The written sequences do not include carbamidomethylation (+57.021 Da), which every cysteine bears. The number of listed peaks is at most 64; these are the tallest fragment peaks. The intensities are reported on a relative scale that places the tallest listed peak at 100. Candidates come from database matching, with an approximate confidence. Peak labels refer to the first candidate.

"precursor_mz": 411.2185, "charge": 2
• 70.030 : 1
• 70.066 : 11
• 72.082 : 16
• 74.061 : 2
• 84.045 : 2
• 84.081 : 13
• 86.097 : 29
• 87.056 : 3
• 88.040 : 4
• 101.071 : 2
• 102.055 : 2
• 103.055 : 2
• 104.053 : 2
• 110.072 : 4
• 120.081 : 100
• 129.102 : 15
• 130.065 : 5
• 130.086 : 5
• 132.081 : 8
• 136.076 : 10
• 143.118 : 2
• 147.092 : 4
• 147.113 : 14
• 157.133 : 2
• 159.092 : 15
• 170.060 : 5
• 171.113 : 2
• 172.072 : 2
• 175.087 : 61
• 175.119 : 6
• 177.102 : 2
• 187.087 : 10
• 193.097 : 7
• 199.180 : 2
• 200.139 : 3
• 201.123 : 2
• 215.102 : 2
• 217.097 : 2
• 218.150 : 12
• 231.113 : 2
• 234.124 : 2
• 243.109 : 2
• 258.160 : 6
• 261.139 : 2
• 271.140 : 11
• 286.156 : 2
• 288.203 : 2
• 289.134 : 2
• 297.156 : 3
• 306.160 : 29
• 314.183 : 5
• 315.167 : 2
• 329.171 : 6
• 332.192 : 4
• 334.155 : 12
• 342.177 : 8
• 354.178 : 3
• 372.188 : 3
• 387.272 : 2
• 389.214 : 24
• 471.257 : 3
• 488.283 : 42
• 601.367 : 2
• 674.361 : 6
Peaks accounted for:
ion	m/z
y1 +K	147.113
y2 +A	218.150
y3 +N	332.192
y4 +G	389.214
y5 +V	488.283
y6 +W	674.361
b2 +FW	334.155
y1-H2O	129.102
y1-NH3	130.086
y2-H2O	200.139
y2-NH3	201.123
y3-H2O	314.183
y3-NH3	315.167
y4-NH3	372.188
y5-NH3	471.257
y6-NH3 2+	329.171
a2	306.160
internal GN	172.072
internal GNA	243.109
internal WV-CO	258.160
internal VGN	271.140
internal WV	286.156
internal VGNA	342.177
imm V	72.082
imm K-NH3	84.081
imm N	87.056
imm F	120.081
imm W	159.092
Best match: FWVGNAK (99%)
Calculated monoisotopic mass: 820.4232 Da
Precursor mass error: -0.9 ppm
Share of listed intensity explained: 64%
Cleavages seen: 6 of 6
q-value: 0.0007
Peptide ends: one end was not made by the enzyme
Order not fixed by the main ion series: none

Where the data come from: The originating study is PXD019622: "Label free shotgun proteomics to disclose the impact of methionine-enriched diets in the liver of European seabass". Source organism: Dicentrarchus labrax. Sample conditions: material: liver; time: 85 days of feeding. The proteins were cleaved with trypsin. The measurements were made on Q Exactive.